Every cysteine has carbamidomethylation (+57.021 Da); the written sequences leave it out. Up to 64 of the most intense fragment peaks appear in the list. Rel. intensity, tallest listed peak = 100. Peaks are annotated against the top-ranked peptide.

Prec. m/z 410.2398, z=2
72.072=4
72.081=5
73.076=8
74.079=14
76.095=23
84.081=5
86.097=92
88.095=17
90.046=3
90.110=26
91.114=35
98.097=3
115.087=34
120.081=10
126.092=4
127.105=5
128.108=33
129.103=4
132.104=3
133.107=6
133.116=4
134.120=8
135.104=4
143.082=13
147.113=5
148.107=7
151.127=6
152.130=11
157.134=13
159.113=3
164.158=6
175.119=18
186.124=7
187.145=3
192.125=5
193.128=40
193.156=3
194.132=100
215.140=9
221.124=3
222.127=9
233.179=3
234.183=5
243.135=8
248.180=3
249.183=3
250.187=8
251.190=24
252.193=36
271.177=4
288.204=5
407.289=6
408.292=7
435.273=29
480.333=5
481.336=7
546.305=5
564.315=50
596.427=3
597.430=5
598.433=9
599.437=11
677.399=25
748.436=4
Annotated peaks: 175.12 -> y_1, 288.20 -> y_2, 435.27 -> y_3, 564.32 -> y_4, 677.40 -> y_5, 748.44 -> y_6, 143.08 -> b_2, 271.18 -> y_2-NH3, 546.31 -> y_4-H2O, 115.09 -> a_2, 86.10 -> imm(L/I), 120.08 -> imm(F)
Proposed sequence: AAIEFLR
Assignment confidence: 30%
Alternatives: AALEFIR (30%); AALEFLR (30%)
Measured neutral mass: 818.465 Da

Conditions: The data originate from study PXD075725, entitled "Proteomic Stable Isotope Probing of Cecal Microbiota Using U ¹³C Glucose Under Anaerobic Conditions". Experimental condition: organism: mouse cecal microbiota; treatment: 100% U-13C glucose labelling; medium: deoxygenated M9 medium with 0.3 g/L sodium thioglycolate; setting: anaerobic incubation. The sample was digested using trypsin. The peptide ions were fragmented by HCD; the mass spectrometer was Orbitrap Fusion Lumos.